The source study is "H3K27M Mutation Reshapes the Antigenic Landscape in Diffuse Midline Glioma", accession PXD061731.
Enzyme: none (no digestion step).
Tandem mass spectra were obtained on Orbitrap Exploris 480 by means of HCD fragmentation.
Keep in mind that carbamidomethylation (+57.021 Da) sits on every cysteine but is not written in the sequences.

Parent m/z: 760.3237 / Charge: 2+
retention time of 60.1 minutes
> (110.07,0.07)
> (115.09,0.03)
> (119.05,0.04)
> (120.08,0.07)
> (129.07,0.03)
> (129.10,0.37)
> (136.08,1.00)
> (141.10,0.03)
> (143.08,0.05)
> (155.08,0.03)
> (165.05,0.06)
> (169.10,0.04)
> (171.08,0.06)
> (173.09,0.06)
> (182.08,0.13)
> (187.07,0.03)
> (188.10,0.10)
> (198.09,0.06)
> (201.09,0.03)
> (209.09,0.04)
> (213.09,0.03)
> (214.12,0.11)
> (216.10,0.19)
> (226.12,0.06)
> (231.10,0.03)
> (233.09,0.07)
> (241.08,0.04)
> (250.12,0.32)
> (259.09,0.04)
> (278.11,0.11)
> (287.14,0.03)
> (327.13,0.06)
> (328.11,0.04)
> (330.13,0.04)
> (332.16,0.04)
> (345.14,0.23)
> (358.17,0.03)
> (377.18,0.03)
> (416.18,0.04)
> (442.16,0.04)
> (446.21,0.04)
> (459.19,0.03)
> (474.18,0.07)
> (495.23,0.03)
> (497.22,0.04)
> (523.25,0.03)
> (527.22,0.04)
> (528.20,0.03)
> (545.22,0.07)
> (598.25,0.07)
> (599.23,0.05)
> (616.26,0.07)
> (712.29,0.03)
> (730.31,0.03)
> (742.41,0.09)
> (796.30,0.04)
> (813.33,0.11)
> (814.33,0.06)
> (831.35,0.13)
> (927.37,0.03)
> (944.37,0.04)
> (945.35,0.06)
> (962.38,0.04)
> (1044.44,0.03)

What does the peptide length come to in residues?
It has 13 residues.

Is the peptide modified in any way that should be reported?
Nope.

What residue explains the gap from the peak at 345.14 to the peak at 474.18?
The separation is 129.04, consistent with glutamate (E) at residue mass 129.04.

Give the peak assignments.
{"136.08": "imm. Y", "250.12": "int NY-CO", "345.14": "b3", "216.10": "b2", "831.35": "b8", "182.08": "y1", "214.12": "int VN", "278.11": "int NY", "813.33": "b8-H2O", "188.10": "a2", "616.26": "b6", "545.22": "b5", "598.25": "b6-H2O", "474.18": "b4", "173.09": "int EA-CO", "814.33": "b8-NH3", "327.13": "b3-H2O", "945.35": "b9-NH3", "198.09": "b2-H2O", "143.08": "int AA", "599.23": "b6-NH3", "944.37": "b9-H2O", "241.08": "int EE-H2O", "332.16": "int TMV", "259.09": "int EE", "330.13": "int EEA", "446.21": "int NTMV", "328.11": "b3-NH3", "962.38": "b9", "442.16": "y3-NH3", "527.22": "b5-H2O", "730.31": "b7", "1044.44": "b10-NH3", "377.18": "int VNY", "459.19": "y3", "115.09": "int AA-CO", "528.20": "b5-NH3", "231.10": "int TE", "358.17": "int AANT", "287.14": "int ANT", "201.09": "int EA", "712.29": "b7-H2O", "213.09": "int TE-H2O"}

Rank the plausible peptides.
NTEEAANTMVNYY
How sure: 0.99

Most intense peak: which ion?
m/z 136.08 = imm. Y; the immonium ion of tyrosine.